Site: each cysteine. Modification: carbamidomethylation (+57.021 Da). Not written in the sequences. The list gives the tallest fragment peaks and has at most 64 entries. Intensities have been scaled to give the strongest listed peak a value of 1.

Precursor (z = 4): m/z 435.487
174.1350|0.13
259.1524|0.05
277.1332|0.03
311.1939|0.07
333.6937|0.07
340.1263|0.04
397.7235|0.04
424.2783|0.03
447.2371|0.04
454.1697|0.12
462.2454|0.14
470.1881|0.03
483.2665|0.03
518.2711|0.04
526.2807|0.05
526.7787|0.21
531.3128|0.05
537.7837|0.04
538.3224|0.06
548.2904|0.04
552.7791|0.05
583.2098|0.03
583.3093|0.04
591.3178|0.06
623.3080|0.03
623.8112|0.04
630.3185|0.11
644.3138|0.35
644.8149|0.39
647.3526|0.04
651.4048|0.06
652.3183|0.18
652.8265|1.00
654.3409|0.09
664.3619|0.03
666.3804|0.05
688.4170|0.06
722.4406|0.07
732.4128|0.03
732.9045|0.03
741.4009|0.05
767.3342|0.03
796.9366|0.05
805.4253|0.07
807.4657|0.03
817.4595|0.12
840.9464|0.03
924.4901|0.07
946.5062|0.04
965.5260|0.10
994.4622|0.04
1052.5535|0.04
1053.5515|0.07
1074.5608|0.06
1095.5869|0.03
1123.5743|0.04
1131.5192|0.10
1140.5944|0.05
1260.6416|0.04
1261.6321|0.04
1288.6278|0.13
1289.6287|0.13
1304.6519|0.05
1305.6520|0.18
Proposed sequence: MQGIKLEEQRPGPQK [firm]
Mods: none | Formula: C74H127N23O23S | Calculated mass: 1737.9196 Da | Explained intensity: 19% | Bonds covered: 10 of 14 | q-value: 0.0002 | Protein's organism: Mus musculus | Order not shown by the fragments: M1-Q2, G3-I4, R10-P11, G12-P13
Labelled peaks:
174.1350|0.13 "unknown"
259.1524|0.05 "z(2)"
277.1332|0.03 "c(2)"
311.1939|0.07 "unknown"
333.6937|0.07 "z(6)^2"
340.1263|0.04 "unknown"
397.7235|0.04 "z(7)^2"
424.2783|0.03 "unknown"
447.2371|0.04 "c(4)"
454.1697|0.12 "unknown"
462.2454|0.14 "z(8)^2"
470.1881|0.03 "unknown"
483.2665|0.03 "unknown"
518.2711|0.04 "unknown"
526.2807|0.05 "unknown"
526.7787|0.21 "unknown"
531.3128|0.05 "unknown"
537.7837|0.04 "c(9)^2"
538.3224|0.06 "unknown"
548.2904|0.04 "unknown"
552.7791|0.05 "unknown"
583.2098|0.03 "unknown"
583.3093|0.04 "z(10)^2"
591.3178|0.06 "unknown"
623.3080|0.03 "unknown"
623.8112|0.04 "unknown"
630.3185|0.11 "unknown"
644.3138|0.35 "unknown"
644.8149|0.39 "unknown"
647.3526|0.04 "z(11)^2"
651.4048|0.06 "unknown"
652.3183|0.18 "unknown"
652.8265|1.00 "unknown"
654.3409|0.09 "unknown"
664.3619|0.03 "c(11)^2"
666.3804|0.05 "z(6)"
688.4170|0.06 "c(6)"
722.4406|0.07 "unknown"
732.4128|0.03 "z(13)^2"
732.9045|0.03 "unknown"
741.4009|0.05 "c(13)^2"
767.3342|0.03 "unknown"
796.9366|0.05 "unknown"
805.4253|0.07 "c(14)^2"
807.4657|0.03 "unknown"
817.4595|0.12 "c(7)"
840.9464|0.03 "unknown"
924.4901|0.07 "z(8)+H"
946.5062|0.04 "c(8)"
965.5260|0.10 "unknown"
994.4622|0.04 "unknown"
1052.5535|0.04 "unknown"
1053.5515|0.07 "unknown"
1074.5608|0.06 "c(9)"
1095.5869|0.03 "unknown"
1123.5743|0.04 "unknown"
1131.5192|0.10 "unknown"
1140.5944|0.05 "unknown"
1260.6416|0.04 "unknown"
1261.6321|0.04 "unknown"
1288.6278|0.13 "unknown"
1289.6287|0.13 "unknown"
1304.6519|0.05 "unknown"
1305.6520|0.18 "unknown"

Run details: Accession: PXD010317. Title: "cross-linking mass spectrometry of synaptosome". Sample: Mus musculus. Cross-linking mass spectrometry with the MS-cleavable cross-linker DSSO was used to map protein-protein interactions and complex architecture in synaptosome and microsome fractions from mouse hippocampus and cerebellum. Each preparation was fractionated by strong cation exchange and the later, higher-charged fractions were analysed by LC-MS. The sample: run type: fraction series; strain: C57BL/6; material: hippocampus; extract: synaptosome fraction; treatment: DSSO cross-linking; fraction: SCX fraction 19. Digestion was done with trypsin. Spectra were recorded on LTQ Orbitrap Elite using ETD fragmentation.